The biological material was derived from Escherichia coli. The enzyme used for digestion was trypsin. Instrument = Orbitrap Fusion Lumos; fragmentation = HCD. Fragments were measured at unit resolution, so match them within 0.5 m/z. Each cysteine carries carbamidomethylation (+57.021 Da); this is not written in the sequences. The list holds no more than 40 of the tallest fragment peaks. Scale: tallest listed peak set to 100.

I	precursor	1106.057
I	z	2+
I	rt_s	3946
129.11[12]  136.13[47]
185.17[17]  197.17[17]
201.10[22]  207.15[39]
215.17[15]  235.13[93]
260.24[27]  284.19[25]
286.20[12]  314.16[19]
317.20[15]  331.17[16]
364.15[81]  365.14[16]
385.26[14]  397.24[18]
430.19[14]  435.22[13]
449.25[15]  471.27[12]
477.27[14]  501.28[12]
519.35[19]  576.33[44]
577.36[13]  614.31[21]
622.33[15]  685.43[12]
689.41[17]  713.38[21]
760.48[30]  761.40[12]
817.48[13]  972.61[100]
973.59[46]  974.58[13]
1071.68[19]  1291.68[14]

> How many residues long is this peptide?
21 residues in total.

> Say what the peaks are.
y9 972.61; b2 235.13; b3 364.15; y9 13C 973.59; y5 576.33; a2 207.15; y7 760.48; y2 260.24; y4 519.35; y10 1071.68; y6 689.41; b3 13C 365.14; a4 449.25; b4 477.27; y12 1291.68; y5 13C 577.36; y1-H2O 129.11; y4-H2O 501.28; y7 13C 761.40

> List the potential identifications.
YAEIASGDLGYVPDALGCVLK
Probability: 99%